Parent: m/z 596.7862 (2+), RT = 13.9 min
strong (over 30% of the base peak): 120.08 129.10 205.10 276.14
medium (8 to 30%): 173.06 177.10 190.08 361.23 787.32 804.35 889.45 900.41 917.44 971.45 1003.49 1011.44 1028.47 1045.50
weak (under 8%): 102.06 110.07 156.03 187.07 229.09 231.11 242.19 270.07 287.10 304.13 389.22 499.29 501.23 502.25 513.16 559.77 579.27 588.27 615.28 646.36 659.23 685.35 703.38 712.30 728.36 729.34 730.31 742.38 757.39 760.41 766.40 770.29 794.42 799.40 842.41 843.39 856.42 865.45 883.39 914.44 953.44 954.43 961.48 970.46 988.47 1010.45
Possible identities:
- FGALKEGGENNG (firm)
Chemical formula: C50H77N15O19; Theoretical neutral mass: 1191.5520 Da; Matched intensity: 71%; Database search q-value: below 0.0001; Protein match: Indolepyruvate oxidoreductase subunit IorA (SAMN02745219_02830, A0A1M6KAT7); Location: 586-597; Neutral mass: 1191.558 Da
Annotated peaks: 102.06 imm E | 120.08 imm F | 173.06 y2-NH3 | 177.10 a2 | 187.07 internal-EG | 190.08 y2 | 205.10 b2 | 229.09 internal-NN | 242.19 internal-LK | 276.14 b3 | 287.10 y3-NH3 | 304.13 y3 | 361.23 a4 | 389.22 b4 | 502.25 b10++ | 588.27 precursor-NH3++ | 646.36 b6 | 659.23 y7-NH3 | 703.38 b7 | 760.41 b8 | 787.32 y8-NH3 | 804.35 y8 | 889.45 b9 | 900.41 y9-NH3 | 917.44 y9 | 970.46 y10-H2O | 971.45 y10-NH3 | 988.47 y10 | 1003.49 b10 | 1028.47 y11-NH3 | 1045.50 y11

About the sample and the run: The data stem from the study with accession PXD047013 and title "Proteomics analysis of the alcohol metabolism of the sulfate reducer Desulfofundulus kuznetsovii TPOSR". This one is from Desulfofundulus sp. TPOSR. Recorded for this sample: strain: TPOSR (DSM 110707); genome: GCF_011393055.1; material: cells; treatment: lactate (20 mM) as electron donor; time: mid-exponential phase. Proteins were digested with trypsin. Mass spectrometer: Orbitrap Exploris 480. Fragmentation method: HCD.